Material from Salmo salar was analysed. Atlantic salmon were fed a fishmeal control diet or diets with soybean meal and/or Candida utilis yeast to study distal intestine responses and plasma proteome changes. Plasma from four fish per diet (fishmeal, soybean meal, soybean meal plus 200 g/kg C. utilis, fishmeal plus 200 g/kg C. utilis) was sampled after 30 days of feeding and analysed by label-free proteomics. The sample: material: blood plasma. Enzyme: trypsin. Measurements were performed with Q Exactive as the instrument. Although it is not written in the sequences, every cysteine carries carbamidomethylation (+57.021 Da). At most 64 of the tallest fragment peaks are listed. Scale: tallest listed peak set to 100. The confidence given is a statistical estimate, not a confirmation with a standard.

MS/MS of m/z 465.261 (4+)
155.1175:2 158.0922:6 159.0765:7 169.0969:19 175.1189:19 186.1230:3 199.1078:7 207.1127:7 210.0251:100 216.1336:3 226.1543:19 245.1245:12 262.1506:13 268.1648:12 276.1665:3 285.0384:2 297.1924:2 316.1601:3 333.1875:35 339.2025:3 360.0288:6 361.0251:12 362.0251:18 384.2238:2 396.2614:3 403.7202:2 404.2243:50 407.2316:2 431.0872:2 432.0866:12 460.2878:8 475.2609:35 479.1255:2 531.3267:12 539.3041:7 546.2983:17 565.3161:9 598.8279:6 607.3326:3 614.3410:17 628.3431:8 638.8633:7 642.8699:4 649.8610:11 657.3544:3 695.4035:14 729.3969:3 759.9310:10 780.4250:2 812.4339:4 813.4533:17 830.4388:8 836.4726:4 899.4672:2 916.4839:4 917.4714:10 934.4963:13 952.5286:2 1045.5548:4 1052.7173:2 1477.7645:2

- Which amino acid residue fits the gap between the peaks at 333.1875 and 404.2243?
  The residue matching the gap of 71.0368 is alanine (A), residue mass 71.0371.

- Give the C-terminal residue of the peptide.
  Arginine, R.

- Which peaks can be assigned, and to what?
  y(1) +R	175.12
y(2) +S	262.15
y(3) +A	333.19
y(4) +A	404.22
y(5) +A	475.26
y(6) +A	546.30
y(9) +PAV	813.45
y(9)^2	407.23
y(12)^2 +TSK	565.32
b(2) +TG	159.08
b(4) +PK	384.22
b(6) +PF	628.34
b(7) +T	729.40
b(8) +T	830.44
b(9) +S	917.47
b(12)^2 +KPA	607.33
y(1)-NH3	158.09
y(2)-NH3	245.12
y(3)-NH3	316.16
b(8)-H2O	812.43
b(9)-H2O	899.47
internal PA	169.10
internal SK	216.13
internal PK	226.15
internal PAV	268.16
internal KPA	297.19
internal PAVA	339.20
internal KPAV	396.26

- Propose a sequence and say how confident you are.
  TGPKPFTTSKPAVAAAASR [very high, 99%]

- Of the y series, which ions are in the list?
  y1, y2, y3, y4, y5, y6, y9 and y12.

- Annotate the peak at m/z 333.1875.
  m/z 333.1875 corresponds to y(3), i.e. the last 3 residues (ASR), charge 1+.

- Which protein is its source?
  Adenylyl cyclase-associated protein (CAP1, B5X2E1), residues 290 to 308.